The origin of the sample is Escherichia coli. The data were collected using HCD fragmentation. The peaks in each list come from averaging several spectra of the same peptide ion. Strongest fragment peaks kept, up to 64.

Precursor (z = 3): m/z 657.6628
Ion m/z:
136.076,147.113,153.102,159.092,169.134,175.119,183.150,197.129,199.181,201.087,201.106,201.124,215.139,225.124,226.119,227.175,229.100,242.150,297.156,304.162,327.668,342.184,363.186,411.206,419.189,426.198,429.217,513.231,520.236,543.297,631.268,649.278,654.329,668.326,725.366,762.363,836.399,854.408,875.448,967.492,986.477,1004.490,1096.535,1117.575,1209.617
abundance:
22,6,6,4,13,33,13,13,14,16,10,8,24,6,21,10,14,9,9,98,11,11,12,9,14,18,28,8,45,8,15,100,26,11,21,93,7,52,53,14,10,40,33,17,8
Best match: PMLSPQAELELLETDER (prob. 99%)
Formula: C84H139N21O31S
Share of listed intensity explained: 84%
Source protein: Der GTPase-activating protein YihI (yihI, P0A8H6)
Residues: 91-107
Annotated peaks:
175.12: y(1)+
199.18: LL-CO internal
201.09: AE internal
201.11: a(2)+
201.12: LS internal
226.12: PQ internal
227.18: LL internal
229.10: b(2)+
297.16: PQA internal
304.16: y(2)+
342.18: b(3)+
411.21: b(4)-H2O+
419.19: y(3)+
426.20: PQAE internal
429.22: b(4)+
520.24: y(4)+
631.27: y(5)-H2O+
649.28: y(5)+
654.33: b(6)+
668.33: PQAELE internal
725.37: b(7)+
762.36: y(6)+
836.40: b(8)-H2O+
854.41: b(8)+
875.45: y(7)+
967.49: b(9)+
986.48: y(8)-H2O+
1004.49: y(8)+
1096.54: b(10)+
1117.58: y(9)+
1209.62: b(11)+